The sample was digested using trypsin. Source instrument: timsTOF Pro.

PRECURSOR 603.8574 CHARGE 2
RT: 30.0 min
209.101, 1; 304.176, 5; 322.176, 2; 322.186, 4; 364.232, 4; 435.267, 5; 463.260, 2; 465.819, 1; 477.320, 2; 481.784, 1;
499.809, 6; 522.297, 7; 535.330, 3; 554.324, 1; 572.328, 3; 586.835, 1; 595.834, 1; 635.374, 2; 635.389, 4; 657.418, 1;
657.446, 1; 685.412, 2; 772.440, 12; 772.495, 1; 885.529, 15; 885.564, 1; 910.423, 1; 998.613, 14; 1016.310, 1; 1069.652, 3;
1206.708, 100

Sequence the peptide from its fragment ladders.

Neutral precursor mass: 1205.700 Da, from m/z 603.8574 at charge 2+.

y ladder as read from the C-terminus, with water plus a proton (19.018) as the base:
y ion 522.297: +503.279 = a stretch of undetermined residues
y ion 635.389: +113.092 = L/I
y ion 772.440: +137.051 = H
y ion 885.529: +113.089 = L/I
y ion 998.613: +113.084 = L/I
y ion 1069.652: +71.039 = A
Step from the final y ion to the whole peptide (MH+): 137.06 = H

The b ladder begins at 1.007 (a proton) and is read from the N-terminus:
b2 209.101: +208.094 = a mass that would fit A + H
b3 322.186: +113.085 = L/I
b4 435.267: +113.081 = L/I
b5 572.328: +137.061 = H
b6 685.412: +113.084 = L/I
From: last b ion; to: whole peptide (MH+ - H2O); difference: 503.28 = a stretch of undetermined residues

Putting the steps together: HALLHL[503.279 Da]. This is not a full sequence. I and L are not distinguished.

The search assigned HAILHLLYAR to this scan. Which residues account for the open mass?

503.279 = LYAR (calculated 503.286)
The whole peptide comes to 1205.703 Da, against 1205.700 measured.

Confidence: almost certain
Matched peaks:
- 209.101: b2
- 304.176: b3-18
- 322.186: b3
- 364.232: int(ILH)
- 435.267: b4
- 477.320: int(ILHL)
- 499.809: y8^2+
- 522.297: y4
- 535.330: y9^2+
- 554.324: b5-18
- 572.328: b5
- 635.389: y5
- 657.418: a6
- 685.412: b6
- 772.440: y6
- 885.529: y7
- 998.613: y8
- 1069.652: y9
- 1206.708: prec